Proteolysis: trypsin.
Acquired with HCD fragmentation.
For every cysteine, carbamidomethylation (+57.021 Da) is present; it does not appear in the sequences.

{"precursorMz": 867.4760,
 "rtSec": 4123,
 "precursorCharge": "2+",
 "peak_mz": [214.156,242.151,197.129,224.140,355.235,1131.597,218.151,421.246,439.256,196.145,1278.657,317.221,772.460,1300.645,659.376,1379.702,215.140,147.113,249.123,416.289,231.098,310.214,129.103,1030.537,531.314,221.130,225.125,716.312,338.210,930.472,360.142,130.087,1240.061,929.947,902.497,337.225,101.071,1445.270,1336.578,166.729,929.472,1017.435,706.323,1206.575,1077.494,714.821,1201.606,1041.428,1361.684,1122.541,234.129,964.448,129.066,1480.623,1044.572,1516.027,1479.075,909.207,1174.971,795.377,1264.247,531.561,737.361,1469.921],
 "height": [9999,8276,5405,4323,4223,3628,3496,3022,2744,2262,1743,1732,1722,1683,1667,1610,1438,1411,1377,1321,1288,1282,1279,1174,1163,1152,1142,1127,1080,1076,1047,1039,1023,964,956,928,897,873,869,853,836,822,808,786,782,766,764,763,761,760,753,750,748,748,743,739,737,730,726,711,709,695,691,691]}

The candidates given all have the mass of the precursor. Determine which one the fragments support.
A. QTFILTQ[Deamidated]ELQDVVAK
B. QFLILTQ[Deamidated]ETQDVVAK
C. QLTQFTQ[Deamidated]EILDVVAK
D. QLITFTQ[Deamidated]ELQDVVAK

Candidate D, QLITFTQ[Deamidated]ELQDVVAK.

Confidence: very strong, 99%
Fragment annotation:
* 101.071 = a1
* 129.103 = y1-H2O
* 130.087 = y1-NH3
* 147.113 = y1
* 197.129 = internal IT-H2O
* 214.156 = a2
* 215.140 = internal IT
* 218.151 = y2
* 221.130 = internal TF-CO
* 224.140 = b2-H2O
* 225.125 = b2-NH3
* 231.098 = internal TQ[Deamidated]
* 242.151 = b2
* 249.123 = internal TF
* 317.221 = y3
* 337.225 = b3-H2O
* 338.210 = b3-NH3
* 355.235 = b3
* 360.142 = internal TQ[Deamidated]E
* 416.289 = y4
* 439.256 = b4-NH3
* 531.314 = y5
* 659.376 = y6
* 772.460 = y7
* 1030.537 = y9
* 1131.597 = y10
* 1278.657 = y11
* 1300.645 = b11-H2O
* 1379.702 = y12